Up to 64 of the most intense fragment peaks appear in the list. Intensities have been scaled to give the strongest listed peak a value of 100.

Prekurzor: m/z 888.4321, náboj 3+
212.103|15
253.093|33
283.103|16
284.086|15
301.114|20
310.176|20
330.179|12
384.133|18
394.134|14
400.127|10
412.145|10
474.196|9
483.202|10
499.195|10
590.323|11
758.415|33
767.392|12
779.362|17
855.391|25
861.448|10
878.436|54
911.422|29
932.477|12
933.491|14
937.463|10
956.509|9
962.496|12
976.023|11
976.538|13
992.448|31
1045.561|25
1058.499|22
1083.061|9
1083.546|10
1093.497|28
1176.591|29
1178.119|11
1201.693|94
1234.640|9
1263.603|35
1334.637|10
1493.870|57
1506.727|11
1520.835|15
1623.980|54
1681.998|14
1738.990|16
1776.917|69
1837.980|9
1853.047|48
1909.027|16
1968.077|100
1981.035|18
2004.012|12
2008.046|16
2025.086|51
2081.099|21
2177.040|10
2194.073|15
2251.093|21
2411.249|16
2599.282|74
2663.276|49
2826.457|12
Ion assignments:
ion	m/z
y2	310.176
y7	855.391
y8	992.448
y9	1093.497
y11	1263.603
y12	1334.637
y14	1506.727
b2	253.093
b3	400.127
b4	499.195
b7	911.422
b8	1058.499
b20-CH4SO	2177.040
prec	2663.276
Call: DHM(ox)VLLE(cam)FVTAAGITHGMDELYK, 70%
Neutral mass: 2662.274 Da

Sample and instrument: Material from Flavobacterium johnsoniae was analysed. Enzymatic digestion was performed using trypsin. Measured on Q Exactive Plus. Multiply charged fragments may be listed at their singly charged m/z, since the data were charge-deconvoluted.